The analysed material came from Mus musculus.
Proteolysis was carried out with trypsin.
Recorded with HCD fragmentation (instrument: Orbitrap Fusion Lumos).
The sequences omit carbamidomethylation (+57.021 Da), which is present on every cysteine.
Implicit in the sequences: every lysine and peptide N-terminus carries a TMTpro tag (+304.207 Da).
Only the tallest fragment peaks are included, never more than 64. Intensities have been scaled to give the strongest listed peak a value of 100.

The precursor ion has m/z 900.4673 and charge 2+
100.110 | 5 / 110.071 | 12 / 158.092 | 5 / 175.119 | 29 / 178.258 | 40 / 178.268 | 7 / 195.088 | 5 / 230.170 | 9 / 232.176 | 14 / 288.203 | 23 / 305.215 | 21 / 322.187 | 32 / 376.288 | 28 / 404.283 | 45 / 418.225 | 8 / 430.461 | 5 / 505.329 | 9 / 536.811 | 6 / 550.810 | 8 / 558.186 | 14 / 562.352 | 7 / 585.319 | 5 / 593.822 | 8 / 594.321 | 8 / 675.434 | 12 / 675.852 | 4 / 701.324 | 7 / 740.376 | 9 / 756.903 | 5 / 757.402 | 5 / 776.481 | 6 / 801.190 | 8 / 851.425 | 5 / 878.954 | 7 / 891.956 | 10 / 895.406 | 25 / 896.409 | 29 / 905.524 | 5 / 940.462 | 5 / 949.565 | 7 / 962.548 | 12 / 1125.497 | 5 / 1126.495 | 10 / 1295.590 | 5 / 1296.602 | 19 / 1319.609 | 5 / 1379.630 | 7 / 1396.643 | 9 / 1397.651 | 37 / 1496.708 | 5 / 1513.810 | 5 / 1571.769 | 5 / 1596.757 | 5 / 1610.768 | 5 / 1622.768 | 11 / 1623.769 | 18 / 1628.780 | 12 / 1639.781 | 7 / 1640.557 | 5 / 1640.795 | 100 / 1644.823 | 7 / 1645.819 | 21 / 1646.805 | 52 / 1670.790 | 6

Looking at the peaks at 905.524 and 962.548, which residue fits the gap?
Observed difference: 57.024. Matching residue: glycine (G). Residue mass: 57.021.

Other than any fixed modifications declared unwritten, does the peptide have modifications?
No, there is none to report.

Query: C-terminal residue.
Arginine (R)

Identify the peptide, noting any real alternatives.
1) VTGLTEGHSYEFR: 99%

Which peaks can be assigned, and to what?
[(110.071, "immonium H"), (158.092, "y1-17"), (175.119, "y1"), (305.215, "intact tag"), (322.187, "y2"), (376.288, "a1"), (404.283, "b1"), (505.329, "b2"), (562.352, "b3"), (593.822, "b9^2"), (594.321, "b9^2 iso1"), (675.434, "b4"), (701.324, "y5"), (776.481, "b5"), (891.956, "precursor-17^2"), (895.406, "y7"), (905.524, "b6"), (962.548, "b7"), (1125.497, "y9"), (1295.590, "y11"), (1379.630, "y12-17"), (1396.643, "y12")]